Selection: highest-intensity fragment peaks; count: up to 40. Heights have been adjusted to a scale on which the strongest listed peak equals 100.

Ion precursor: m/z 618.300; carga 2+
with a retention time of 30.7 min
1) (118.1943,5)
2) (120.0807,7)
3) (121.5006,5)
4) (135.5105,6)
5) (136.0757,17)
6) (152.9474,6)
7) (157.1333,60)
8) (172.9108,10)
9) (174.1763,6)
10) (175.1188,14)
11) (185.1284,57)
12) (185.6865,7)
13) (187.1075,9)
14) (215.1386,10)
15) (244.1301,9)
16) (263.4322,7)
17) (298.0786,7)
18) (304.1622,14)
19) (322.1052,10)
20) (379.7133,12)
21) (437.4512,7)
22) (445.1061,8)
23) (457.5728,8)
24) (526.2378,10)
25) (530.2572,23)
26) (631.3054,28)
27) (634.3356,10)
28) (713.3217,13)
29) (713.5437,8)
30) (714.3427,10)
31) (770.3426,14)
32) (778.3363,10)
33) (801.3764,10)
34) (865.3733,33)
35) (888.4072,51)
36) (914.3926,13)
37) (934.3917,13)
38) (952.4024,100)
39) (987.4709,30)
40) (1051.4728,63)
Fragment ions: a2 (157.1333), y1 (175.1188), b2 (185.1284), internal VS (187.1075), y2 (304.1622), internal SSM[+15.9949] (322.1052), y9(2+) (526.2378), y4 (530.2572), y5 (631.3054), y6-CH4SO (714.3427), y6 (778.3363), y7-CH4SO (801.3764), y7 (865.3733), y8-CH4SO (888.4072), y8-H2O (934.3917), y8 (952.4024), y9-CH4SO (987.4709), y9 (1051.4728)
Peptide matches:
* AIVSSM[+15.9949]TPEER 0.99
PTMs: oxidation on M6
Formula: C50H86N14O20S
Explained intensity: 74%
Bonds covered: 8 of 10
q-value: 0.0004

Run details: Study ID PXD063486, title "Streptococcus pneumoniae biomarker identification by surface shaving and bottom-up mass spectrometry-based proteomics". Organism of origin: Streptococcus pneumoniae. Cells grown 18 h on Columbia blood agar, washed in PBS, immobilised in LPI flow cells, surface-shaved with trypsin 20 min, overnight digestion, desalted; nanoLC C18, 90 min gradient, Orbitrap DDA HCD, label-free quantification. Sample conditions: strain: CCUG 17113; material: intact cells (surface-shaved peptides); medium: Columbia agar with 5% horse blood; time: 18 h (stationary phase); extract: trypsin surface shaving; method: Orbitrap Fusion Lumos, DDA. Cleaved with trypsin.